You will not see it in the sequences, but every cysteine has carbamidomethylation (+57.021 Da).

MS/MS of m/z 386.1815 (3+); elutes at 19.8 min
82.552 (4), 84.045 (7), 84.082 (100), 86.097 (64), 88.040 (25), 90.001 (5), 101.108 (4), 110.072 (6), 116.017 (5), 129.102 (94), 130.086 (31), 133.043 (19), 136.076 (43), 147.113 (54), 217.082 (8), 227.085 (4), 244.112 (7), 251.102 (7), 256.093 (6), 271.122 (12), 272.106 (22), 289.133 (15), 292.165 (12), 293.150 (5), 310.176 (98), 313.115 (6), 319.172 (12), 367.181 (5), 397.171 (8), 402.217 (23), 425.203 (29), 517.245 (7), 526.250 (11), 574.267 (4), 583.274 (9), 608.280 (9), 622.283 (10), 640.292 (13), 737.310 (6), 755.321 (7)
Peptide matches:
* CKIDGGTDYK 99%
Monoisotopic mass: 1155.5230 Da | Bond coverage: 8 of 9 | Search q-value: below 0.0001 | Stretches of unproven order: C1-K2
Fragment ions:
immonium K-NH3: 84.08
immonium L/I: 86.10
immonium D: 88.04
immonium K: 101.11
y1-H2O: 129.10
y1-NH3: 130.09
a1: 133.04
immonium Y: 136.08
y1: 147.11
internal-TD: 217.08
b2-H2O: 271.12
b2-NH3: 272.11
b2: 289.13
y2-H2O: 292.17
y2-NH3: 293.15
y2: 310.18
b3: 402.22
y3: 425.20
b4: 517.25
y4: 526.25
b5: 574.27
y5: 583.27
y6-H2O: 622.28
y6: 640.29
y7-H2O: 737.31
y7: 755.32

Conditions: The sample was sourced from Schistosoma mansoni. The sample: material: esophageal fragment; time: adult, 45 days after mouse infection. The proteins underwent trypsin digestion.